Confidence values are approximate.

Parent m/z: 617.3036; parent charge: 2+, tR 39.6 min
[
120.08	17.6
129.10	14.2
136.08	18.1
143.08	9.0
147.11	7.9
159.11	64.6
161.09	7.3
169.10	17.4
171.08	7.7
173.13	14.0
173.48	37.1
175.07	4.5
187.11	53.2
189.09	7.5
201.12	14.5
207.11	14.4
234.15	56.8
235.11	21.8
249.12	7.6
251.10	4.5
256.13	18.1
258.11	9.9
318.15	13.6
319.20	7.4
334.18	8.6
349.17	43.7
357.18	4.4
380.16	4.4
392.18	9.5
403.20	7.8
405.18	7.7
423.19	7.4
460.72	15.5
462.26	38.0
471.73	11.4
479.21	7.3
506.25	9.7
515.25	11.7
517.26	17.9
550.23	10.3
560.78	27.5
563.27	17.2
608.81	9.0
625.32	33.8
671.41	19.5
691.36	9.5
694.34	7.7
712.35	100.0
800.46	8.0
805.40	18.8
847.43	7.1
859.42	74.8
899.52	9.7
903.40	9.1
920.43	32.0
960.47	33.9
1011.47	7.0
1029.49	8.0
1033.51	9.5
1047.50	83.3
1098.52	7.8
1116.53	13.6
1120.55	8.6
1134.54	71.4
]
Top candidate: VSSTFSYIDSK (prob. 99%)
Mods: none; Chemical formula: C55H84N12O20; Cleavages seen: 10 of 10; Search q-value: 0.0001; Protein: Pilin, putative (DVU_2116, Q72A81); Species: Nitratidesulfovibrio vulgaris; Observed mass: 1232.593 Da; Order not shown by the fragments: none
Explained peaks:
[
120.08	17.6 [immonium F]
129.10	14.2 [y1-H2O]
136.08	18.1 [immonium Y]
143.08	9.0 [?]
147.11	7.9 [y1]
159.11	64.6 [a2]
161.09	7.3 [internal-ST-CO]
169.10	17.4 [b2-H2O]
171.08	7.7 [internal-ST-H2O]
173.13	14.0 [?]
173.48	37.1 [?]
175.07	4.5 [internal-SS]
187.11	53.2 [b2]
189.09	7.5 [internal-ST]
201.12	14.5 [?]
207.11	14.4 [internal-FS-CO]
234.15	56.8 [y2]
235.11	21.8 [internal-FS]
249.12	7.6 [internal-TF]
251.10	4.5 [internal-SY]
256.13	18.1 [b3-H2O]
258.11	9.9 [?]
318.15	13.6 [?]
319.20	7.4 [?]
334.18	8.6 [?]
349.17	43.7 [y3]
357.18	4.4 [b4-H2O]
380.16	4.4 [?]
392.18	9.5 [internal-YID]
403.20	7.8 [?]
405.18	7.7 [?]
423.19	7.4 [internal-SSTF]
460.72	15.5 [?]
462.26	38.0 [y4]
471.73	11.4 [y8-H2O^2+]
479.21	7.3 [internal-SYID]
506.25	9.7 [?]
515.25	11.7 [y9-H2O^2+]
517.26	17.9 [?]
550.23	10.3 [?]
560.78	27.5 [?]
563.27	17.2 [?]
608.81	9.0 [?]
625.32	33.8 [y5]
671.41	19.5 [?]
691.36	9.5 [?]
694.34	7.7 [y6-H2O]
712.35	100.0 [y6]
800.46	8.0 [?]
805.40	18.8 [?]
847.43	7.1 [?]
859.42	74.8 [y7]
899.52	9.7 [?]
903.40	9.1 [?]
920.43	32.0 [?]
960.47	33.9 [y8]
1011.47	7.0 [?]
1029.49	8.0 [y9-H2O]
1033.51	9.5 [?]
1047.50	83.3 [y9]
1098.52	7.8 [?]
1116.53	13.6 [y10-H2O]
1120.55	8.6 [?]
1134.54	71.4 [y10]
]

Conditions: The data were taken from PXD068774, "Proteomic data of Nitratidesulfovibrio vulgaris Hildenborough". In terms of species, the sample is from Nitratidesulfovibrio vulgaris str. Hildenborough. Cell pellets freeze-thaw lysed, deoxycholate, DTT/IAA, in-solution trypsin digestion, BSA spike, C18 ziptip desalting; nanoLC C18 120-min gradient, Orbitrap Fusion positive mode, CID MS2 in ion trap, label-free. Experimental condition: strain: Hildenborough DSM 644; material: whole cell pellet; treatment: no sulfamethoxazole; dose: 0 µM; medium: hydrogen, acetate, sulfate; time: day 31, late stationary phase; extract: tryptic digest of crude extract. Proteins were cut into peptides with trypsin. MS2 spectra: HCD, acquired on Orbitrap Fusion.